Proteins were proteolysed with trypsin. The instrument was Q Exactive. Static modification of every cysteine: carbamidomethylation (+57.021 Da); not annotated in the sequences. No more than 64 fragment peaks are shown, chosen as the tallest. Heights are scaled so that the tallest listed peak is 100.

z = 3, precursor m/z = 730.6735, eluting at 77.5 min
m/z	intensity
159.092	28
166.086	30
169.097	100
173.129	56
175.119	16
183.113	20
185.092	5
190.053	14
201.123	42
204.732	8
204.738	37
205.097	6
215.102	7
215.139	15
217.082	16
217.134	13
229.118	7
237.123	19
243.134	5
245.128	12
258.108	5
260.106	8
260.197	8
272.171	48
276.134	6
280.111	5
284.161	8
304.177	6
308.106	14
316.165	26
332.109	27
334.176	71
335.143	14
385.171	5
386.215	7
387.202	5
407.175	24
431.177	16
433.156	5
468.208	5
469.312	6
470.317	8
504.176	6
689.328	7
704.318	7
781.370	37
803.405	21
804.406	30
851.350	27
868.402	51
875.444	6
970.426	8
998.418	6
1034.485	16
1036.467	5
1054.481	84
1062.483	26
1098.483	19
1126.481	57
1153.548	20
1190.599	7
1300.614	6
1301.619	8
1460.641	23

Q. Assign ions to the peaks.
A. 175.119 is y1 +R, 272.171 is y2 +P, 386.215 is y3 +N, 781.370 is y7, 868.402 is y8 +S, 1054.481 is y9 +W, 1153.548 is y10 +V, 1300.614 is y11 +F, 1460.641 is y12 +C, 201.123 is b2 +VT, 1036.467 is y9-H2O, 183.113 is b2-H2O, 284.161 is b3-H2O, 173.129 is a2, 332.109 is int TDD, 407.175 is int VCF, 431.177 is int TDDV, 433.156 is int TTDD, 159.092 is W immonium, 1301.619 is y11 M+1

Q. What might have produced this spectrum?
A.
* VTTDDVVCFVWSGSNHNPR, probability 99%

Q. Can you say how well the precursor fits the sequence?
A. Compared with the calculated m/z (730.6726), the error amounts to +1.2 ppm.

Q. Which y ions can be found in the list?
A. y1, y2, y3, y7, y8, y9, y10, y11 and y12.

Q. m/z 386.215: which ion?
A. The annotation at m/z 386.215 is y3, which stands for the last 3 residues (NPR), charge 1+.